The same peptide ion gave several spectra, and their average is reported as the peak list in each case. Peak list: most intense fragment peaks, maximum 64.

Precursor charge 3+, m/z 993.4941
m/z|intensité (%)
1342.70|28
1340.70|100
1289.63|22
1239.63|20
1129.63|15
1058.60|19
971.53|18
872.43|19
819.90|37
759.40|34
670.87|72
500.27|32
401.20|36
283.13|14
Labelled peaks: y3 +PER at 401.20, y4 +V at 500.27, y6 +MQ at 759.40, y7 +I at 872.43, y8 +V at 971.53, y9 +S at 1058.60, y10 +A at 1129.63, y12 +PN at 1340.70, y12++ at 670.87, b12 at 1239.63, b16++ at 819.90, b25++ at 1289.63
Candidate: VAPPNADLEQGFQDGVPNASVIMQVPER
Reliability: highly likely, 90%
Formula: C129H204N36O43S
Calculated mass: 2977.4604 Da
Share of listed intensity explained: 91%
Backbone bonds with an ion: 9 of 27
Species: Rattus norvegicus

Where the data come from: Sample species: Rattus norvegicus. Frag. method: CID. Fragment tolerance: 0.5 m/z.